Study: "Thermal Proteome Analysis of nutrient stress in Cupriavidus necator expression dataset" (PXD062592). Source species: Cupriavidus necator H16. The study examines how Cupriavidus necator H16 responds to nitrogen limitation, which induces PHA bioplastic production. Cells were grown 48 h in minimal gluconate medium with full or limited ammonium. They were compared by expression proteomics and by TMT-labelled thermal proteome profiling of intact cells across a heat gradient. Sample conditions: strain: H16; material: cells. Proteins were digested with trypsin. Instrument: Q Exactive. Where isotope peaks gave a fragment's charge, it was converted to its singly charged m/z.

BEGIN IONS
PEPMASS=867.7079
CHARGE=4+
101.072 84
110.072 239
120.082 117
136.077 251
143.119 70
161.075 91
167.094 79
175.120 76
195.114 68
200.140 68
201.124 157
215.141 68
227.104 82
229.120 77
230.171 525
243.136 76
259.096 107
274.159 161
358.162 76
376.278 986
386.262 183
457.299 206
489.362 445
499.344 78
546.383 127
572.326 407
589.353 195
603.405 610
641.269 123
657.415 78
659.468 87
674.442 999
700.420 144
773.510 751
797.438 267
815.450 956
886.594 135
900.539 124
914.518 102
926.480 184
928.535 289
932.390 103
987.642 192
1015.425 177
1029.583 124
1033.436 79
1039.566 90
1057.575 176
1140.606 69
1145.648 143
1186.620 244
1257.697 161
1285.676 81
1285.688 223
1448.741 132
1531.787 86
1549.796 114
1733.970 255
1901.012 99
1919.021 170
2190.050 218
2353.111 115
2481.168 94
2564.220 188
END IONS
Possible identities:
#1 GVADK[TMT6plex]DIEEVYTPFGHSDYQTIVANIK[TMT6plex] (confident)
Formula: C151[13C]8H245N35[15N]2O49 | Theoretical neutral mass: 3466.8026 Da | Error: -0.0 ppm | Bonds covered: 17 of 26 | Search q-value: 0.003 | Precursor neutral mass: 3466.802 Da
Peak assignments:
674.442	y4
376.278	y1
815.450	b6
773.510	y5
603.405	y3
230.171	whole tag
489.362	y2
928.535	b7
797.438	b6-H2O
136.077	imm Y
1186.620	b9
110.072	imm H
1285.688	b10
2190.050	b18
987.642	y7
2564.220	b21-H2O
1057.575	b8
1919.021	y15
1257.697	a10
201.124	int(DI-CO)
700.420	b5
886.594	y6
1448.741	b11
900.539	a7
1029.583	a8
641.269	int(PFGHSD)
120.082	imm F
2353.111	b19
1549.796	b12
259.096	int(EE)
1901.012	y15-H2O
2481.168	b20
1039.566	b8-H2O
1531.787	b12-H2O
101.072	imm Q
657.415	y4-NH3
229.120	int(DI)
243.136	int(IE)
358.162	int(DIE)
200.140	a3
215.141	int(TI)